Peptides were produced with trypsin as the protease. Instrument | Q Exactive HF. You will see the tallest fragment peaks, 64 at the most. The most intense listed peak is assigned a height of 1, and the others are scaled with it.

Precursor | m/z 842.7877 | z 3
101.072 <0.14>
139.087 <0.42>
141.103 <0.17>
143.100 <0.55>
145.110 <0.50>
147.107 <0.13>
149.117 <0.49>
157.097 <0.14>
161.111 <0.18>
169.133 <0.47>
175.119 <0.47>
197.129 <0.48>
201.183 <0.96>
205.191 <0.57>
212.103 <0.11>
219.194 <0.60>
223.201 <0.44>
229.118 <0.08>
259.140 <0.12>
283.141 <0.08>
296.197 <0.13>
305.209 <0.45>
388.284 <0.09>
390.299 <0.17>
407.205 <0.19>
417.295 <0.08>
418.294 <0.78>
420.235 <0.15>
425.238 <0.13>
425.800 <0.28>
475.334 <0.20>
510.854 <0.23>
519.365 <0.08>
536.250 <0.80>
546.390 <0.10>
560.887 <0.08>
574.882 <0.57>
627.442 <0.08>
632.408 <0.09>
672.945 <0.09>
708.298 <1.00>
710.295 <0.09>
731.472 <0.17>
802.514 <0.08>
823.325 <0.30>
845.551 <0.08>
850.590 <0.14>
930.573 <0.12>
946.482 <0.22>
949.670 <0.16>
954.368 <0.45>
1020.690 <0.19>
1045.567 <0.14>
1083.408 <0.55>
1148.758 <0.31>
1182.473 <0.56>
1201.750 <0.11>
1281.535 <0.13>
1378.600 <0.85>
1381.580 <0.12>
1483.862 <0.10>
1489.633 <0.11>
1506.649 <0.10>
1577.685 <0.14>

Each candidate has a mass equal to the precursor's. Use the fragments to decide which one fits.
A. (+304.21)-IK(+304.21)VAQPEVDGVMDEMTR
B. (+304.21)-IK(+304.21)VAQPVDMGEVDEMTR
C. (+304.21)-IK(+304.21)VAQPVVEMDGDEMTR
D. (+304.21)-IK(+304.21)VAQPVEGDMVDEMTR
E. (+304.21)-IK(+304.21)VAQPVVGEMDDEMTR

Candidate C. How many b and y ions does each candidate match? 16 for A, 18 for B, 22 for C, 18 for D and 19 for E.

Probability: 99%
Ion assignments: 101.072 = Imm-Q, 169.133 = int. PV-CO, 175.119 = y1, 197.129 = int. PV, 229.118 = int. VE, 259.140 = y2-NH3, 296.197 = int. PVV, 305.209 = cleaved tag, 390.299 = a1, 407.205 = y3, 417.295 = b2-NH3 2+, 418.294 = b1, 425.238 = int. PVVE, 425.800 = b2 2+, 475.334 = b3 2+, 510.854 = b4 2+, 536.250 = y4, 574.882 = b5 2+, 672.945 = b7 2+, 708.298 = y6, 731.472 = int. K(+304.21)VAQ, 823.325 = y7, 850.590 = b2, 949.670 = b3, 954.368 = y8, 1020.690 = b4, 1083.408 = y9, 1148.758 = b5, 1182.473 = y10, 1281.535 = y11, 1378.600 = y12, 1489.633 = y13-NH3, 1506.649 = y13, 1577.685 = y14